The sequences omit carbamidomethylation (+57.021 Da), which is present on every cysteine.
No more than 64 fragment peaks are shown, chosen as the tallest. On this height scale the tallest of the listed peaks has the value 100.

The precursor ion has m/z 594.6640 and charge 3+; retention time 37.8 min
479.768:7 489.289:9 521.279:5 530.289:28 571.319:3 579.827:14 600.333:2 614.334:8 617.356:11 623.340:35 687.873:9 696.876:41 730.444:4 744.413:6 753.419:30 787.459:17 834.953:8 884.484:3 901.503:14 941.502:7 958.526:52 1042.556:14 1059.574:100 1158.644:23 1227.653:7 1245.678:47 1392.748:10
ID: LYLFSVTGNGLQWKR (prob. 99%)
Mods: none
Molecular formula: C84H128N22O21
Monoisotopic mass: 1780.9624 Da
Precursor mass error: +4.3 ppm
Matched intensity: 97%
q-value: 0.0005
Neutral mass: 1780.970 Da
Order taken from the database: Q12-R15
Assignments:
479.768 7 y8++
489.289 9 unknown
521.279 5 unknown
530.289 28 y9++
571.319 3 y10-NH3++
579.827 14 y10++
600.333 2 y4-NH3+
614.334 8 y11-H2O++
617.356 11 y4+
623.340 35 y11++
687.873 9 y12-H2O++
696.876 41 y12++
730.444 4 y5+
744.413 6 y13-H2O++
753.419 30 y13++
787.459 17 y6+
834.953 8 y14++
884.484 3 y7-NH3+
901.503 14 y7+
941.502 7 y8-NH3+
958.526 52 y8+
1042.556 14 y9-NH3+
1059.574 100 y9+
1158.644 23 y10+
1227.653 7 y11-H2O+
1245.678 47 y11+
1392.748 10 y12+

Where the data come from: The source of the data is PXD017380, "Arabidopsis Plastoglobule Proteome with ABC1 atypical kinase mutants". Organism: Arabidopsis thaliana. Experimental condition: strain: Col-0; time: 2.5 weeks growth; medium: soil, 16 hour photoperiod. The proteins were cleaved with trypsin. Data were collected on Q Exactive.